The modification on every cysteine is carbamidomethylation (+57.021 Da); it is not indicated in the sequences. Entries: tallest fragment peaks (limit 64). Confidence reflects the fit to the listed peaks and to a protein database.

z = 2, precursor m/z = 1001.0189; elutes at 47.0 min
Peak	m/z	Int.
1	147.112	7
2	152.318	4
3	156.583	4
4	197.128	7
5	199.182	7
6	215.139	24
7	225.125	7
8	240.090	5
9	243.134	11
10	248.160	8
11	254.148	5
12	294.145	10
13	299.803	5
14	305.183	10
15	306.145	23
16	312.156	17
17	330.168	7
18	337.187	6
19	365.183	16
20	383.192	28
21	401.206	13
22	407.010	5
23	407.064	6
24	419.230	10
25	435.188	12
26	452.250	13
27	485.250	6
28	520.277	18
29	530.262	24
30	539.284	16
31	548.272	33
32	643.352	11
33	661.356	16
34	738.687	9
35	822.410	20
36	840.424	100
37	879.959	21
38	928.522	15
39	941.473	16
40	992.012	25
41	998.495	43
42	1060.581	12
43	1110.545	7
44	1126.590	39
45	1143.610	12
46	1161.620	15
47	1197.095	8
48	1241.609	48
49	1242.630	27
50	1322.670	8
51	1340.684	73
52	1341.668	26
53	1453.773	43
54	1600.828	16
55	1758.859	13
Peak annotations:
  147.112 y(1)
  215.139 a(2)
  225.125 b(2)-H2O
  243.134 b(2)
  248.160 y(2)
  305.183 y(3)
  306.145 int SAF
  312.156 b(3)-H2O
  330.168 b(3)
  383.192 b(4)-H2O
  401.206 b(4)
  419.230 int ISAF
  452.250 y(4)
  520.277 a(5)
  530.262 b(5)-H2O
  539.284 y(5)
  548.272 b(5)
  643.352 b(6)-H2O
  661.356 b(6)
  822.410 y(8)-H2O
  840.424 y(8)
  879.959 y(17)(2+)
  941.473 y(9)
  992.012 prec-H2O(2+)
  998.495 y(10)
  1060.581 b(10)
  1126.590 y(11)
  1143.610 b(11)-H2O
  1161.620 b(11)
  1241.609 y(12)
  1322.670 y(13)-H2O
  1340.684 y(13)
  1453.773 y(14)
  1600.828 y(15)
Assignment: EISAFIVDKGTPGFSFGTK - 99%
Mass error: -1.1 ppm | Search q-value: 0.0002 | Protein: Acyl-CoA dehydrogenase, C-terminal domain protein (ANACAC_00253, B0M9N1) | Organism: Anaerostipes caccae | Precursor neutral mass: 2000.023 Da | Order taken from the database: E1-I2, P12-F14

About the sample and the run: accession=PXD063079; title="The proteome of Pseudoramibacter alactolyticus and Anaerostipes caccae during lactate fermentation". The study covers Anaerostipes caccae and Pseudoramibacter alactolyticus. Sample conditions: material: cells; time: mid-exponential phase. Proteins were digested with trypsin. Fragmentation by HCD; spectra measured on Q Exactive.